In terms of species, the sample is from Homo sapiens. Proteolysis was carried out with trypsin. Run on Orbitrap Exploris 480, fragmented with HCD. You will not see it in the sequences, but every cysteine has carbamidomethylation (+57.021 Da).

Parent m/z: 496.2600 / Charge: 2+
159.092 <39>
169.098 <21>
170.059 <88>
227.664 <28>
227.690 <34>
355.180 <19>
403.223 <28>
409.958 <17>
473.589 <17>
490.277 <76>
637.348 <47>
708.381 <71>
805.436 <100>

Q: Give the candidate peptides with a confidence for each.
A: WPAFPAFR, probability 99%

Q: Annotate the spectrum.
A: {"y4": 490.277, "y5": 637.348, "y6": 708.381, "y7": 805.436, "y7^2+": 403.223, "b3": 355.180, "int(PA)": 169.098, "imm W": 159.092}